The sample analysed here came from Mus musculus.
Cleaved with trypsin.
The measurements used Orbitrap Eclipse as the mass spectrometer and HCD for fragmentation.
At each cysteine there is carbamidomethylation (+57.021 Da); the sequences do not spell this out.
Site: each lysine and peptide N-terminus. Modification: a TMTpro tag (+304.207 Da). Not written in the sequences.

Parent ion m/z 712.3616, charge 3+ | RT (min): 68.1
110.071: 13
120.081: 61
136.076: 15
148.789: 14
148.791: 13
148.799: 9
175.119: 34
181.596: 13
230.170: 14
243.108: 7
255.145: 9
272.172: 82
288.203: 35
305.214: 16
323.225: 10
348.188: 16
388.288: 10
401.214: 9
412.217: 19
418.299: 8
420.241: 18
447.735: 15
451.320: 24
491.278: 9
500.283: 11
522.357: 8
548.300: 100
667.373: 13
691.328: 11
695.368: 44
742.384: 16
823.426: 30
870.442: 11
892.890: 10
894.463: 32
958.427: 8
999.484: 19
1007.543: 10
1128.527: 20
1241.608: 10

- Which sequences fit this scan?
  DAGFQALEEQNQVEPR, 99%

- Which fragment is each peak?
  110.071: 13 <?>
120.081: 61 <imm. F>
136.076: 15 <?>
148.789: 14 <?>
148.791: 13 <?>
148.799: 9 <?>
175.119: 34 <y1>
181.596: 13 <?>
230.170: 14 <?>
243.108: 7 <internal QN>
255.145: 9 <y2-NH3>
272.172: 82 <y2>
288.203: 35 <?>
305.214: 16 <tag ion>
323.225: 10 <?>
348.188: 16 <?>
388.288: 10 <?>
401.214: 9 <y3>
412.217: 19 <?>
418.299: 8 <?>
420.241: 18 <b1>
447.735: 15 <?>
451.320: 24 <?>
491.278: 9 <b2>
500.283: 11 <y4>
522.357: 8 <?>
548.300: 100 <b3>
667.373: 13 <a4>
691.328: 11 <?>
695.368: 44 <b4>
742.384: 16 <y6>
823.426: 30 <b5>
870.442: 11 <y7>
892.890: 10 <?>
894.463: 32 <b6>
958.427: 8 <?>
999.484: 19 <y8>
1007.543: 10 <b7>
1128.527: 20 <y9>
1241.608: 10 <y10>

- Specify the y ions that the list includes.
  y1, y2, y3, y4, y6, y7, y8, y9 and y10.

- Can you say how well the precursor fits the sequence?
  Calculation gives m/z 712.3611, hence an error of +0.7 ppm.

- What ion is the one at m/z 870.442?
  Identity of m/z 870.442: y7 - the last 7 residues (QNQVEPR), charge 1+.

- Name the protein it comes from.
  Golgi integral membrane protein 4 (Golim4, Q8BXA1), residues 277 to 292.